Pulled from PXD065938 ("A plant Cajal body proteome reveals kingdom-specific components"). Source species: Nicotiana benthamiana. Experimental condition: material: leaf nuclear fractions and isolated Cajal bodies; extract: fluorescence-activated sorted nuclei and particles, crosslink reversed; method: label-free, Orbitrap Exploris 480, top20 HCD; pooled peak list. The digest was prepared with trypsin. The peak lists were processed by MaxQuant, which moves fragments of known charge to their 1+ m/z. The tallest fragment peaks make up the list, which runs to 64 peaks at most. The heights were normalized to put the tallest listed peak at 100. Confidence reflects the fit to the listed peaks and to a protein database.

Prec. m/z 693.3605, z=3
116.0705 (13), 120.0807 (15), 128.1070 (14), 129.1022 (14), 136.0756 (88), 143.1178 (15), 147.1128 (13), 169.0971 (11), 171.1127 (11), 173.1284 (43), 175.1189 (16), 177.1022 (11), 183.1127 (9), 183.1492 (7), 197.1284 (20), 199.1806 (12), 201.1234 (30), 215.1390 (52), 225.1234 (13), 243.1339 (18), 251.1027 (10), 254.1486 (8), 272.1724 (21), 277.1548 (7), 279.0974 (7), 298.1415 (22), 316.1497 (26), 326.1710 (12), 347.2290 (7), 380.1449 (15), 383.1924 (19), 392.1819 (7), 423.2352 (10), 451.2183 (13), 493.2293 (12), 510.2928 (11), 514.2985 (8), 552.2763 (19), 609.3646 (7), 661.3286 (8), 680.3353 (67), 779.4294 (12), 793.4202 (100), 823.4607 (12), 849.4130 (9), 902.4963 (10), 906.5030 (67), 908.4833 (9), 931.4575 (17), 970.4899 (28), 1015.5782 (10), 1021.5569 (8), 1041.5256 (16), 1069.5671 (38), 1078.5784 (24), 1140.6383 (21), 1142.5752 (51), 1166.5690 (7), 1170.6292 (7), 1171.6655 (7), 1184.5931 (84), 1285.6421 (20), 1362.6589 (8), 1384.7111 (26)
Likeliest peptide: IGAIM(ox)GLGLAYAGSQNEQIR (possible, 60%); alternatively something unlisted (possible, 40%)
Observed mass: 2077.060 Da
Annotation:
* 136.08 = Y immonium
* 1140.64 = b13-CH4SO
* 931.46 = y8
* 175.12 = y1
* 143.12 = a2
* 493.23 = y9-NH3^2
* 171.11 = b2